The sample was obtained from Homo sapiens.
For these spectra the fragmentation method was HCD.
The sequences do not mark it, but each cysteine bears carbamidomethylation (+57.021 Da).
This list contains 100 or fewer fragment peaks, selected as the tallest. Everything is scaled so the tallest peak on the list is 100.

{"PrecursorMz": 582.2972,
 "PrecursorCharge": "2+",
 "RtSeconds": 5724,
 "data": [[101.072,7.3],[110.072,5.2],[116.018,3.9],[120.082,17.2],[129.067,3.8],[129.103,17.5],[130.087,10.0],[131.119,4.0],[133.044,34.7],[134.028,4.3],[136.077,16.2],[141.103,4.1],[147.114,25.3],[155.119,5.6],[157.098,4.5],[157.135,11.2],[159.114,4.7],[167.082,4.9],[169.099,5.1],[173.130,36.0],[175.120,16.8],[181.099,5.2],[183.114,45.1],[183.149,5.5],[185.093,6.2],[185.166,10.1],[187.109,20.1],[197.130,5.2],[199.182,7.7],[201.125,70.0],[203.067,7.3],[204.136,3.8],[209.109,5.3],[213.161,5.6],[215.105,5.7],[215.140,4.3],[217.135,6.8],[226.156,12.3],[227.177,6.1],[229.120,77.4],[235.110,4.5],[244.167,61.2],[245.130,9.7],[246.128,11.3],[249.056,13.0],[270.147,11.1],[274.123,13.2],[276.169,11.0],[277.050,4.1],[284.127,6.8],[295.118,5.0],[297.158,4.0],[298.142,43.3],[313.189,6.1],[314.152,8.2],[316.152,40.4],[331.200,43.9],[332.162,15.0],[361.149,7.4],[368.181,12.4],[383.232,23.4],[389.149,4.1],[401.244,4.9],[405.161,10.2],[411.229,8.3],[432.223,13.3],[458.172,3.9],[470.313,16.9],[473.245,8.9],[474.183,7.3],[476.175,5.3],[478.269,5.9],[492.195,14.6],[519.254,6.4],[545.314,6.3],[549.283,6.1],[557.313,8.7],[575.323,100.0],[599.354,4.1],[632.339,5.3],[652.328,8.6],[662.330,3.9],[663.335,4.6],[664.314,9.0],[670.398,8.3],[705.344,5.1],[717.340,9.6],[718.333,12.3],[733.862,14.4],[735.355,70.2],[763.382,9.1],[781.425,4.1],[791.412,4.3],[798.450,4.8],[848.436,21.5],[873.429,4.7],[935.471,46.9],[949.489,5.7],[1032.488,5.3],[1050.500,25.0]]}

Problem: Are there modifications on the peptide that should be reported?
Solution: Modifications to report: none.

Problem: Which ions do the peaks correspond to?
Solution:
mz,ion
120.082,Imm-F
129.103,y1-H2O
130.087,y1-NH3
133.044,Imm-C(cam)
147.114,y1
157.098,int. SP-CO
167.082,int. SP-H2O
185.093,int. SP
201.125,a2
203.067,int. DS
217.135,int. PF-CO
226.156,y2-H2O
229.120,b2
235.110,int. FS
244.167,y2
245.130,int. PF
246.128,int. LC-CO
274.123,int. LC
298.142,b3-H2O
313.189,y3-H2O
314.152,int. PFS-H2O
316.152,b3
331.200,y3
332.162,int. PFS
368.181,y6^2+
405.161,int. CPF
411.229,b4-H2O
478.269,y4
492.195,int. CPFS
557.313,y5-H2O
575.323,y5
717.340,y6-H2O
718.333,y6-NH3
735.355,y6
848.436,y7
935.471,y8
1032.488,y9-H2O
1050.500,y9

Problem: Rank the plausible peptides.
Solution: LDSLCPFSPK (99%)

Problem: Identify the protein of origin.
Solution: Formimidoyltransferase-cyclodeaminase (FTCD, O95954), residues 309 to 318.

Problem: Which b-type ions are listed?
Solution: b2 and b3.